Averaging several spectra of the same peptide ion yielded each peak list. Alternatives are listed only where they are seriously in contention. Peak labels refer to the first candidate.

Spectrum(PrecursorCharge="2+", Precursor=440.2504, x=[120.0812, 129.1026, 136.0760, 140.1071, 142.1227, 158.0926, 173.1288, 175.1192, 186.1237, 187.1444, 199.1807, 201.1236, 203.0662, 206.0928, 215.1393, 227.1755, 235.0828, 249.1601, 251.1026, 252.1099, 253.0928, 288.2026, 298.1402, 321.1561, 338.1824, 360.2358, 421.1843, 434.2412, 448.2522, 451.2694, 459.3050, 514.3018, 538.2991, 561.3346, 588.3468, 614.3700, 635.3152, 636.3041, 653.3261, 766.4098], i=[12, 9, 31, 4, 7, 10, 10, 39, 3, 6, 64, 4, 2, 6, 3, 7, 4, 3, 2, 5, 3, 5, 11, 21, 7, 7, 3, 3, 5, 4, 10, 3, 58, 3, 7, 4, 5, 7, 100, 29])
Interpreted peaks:
653.3261,y5
199.1807,a2
538.2991,y4
175.1192,y1
136.0760,imm Y
766.4098,y6
321.1561,y2-NH3
173.1288,internal SL-CO
158.0926,y1-NH3
227.1755,b2
338.1824,y2
636.3041,y5-NH3
635.3152,y5-H2O
201.1236,internal SL
451.2694,y3
434.2412,y3-NH3
203.0662,internal DS
Candidate: IIDSLYR (confident)
PTMs: none
Calculated monoisotopic mass: 878.4862 Da
Explained intensity: 76%
Cleavages seen: 6 of 6
Stretches of unproven order: none

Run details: Organism: Escherichia coli. The fragments were produced by HCD.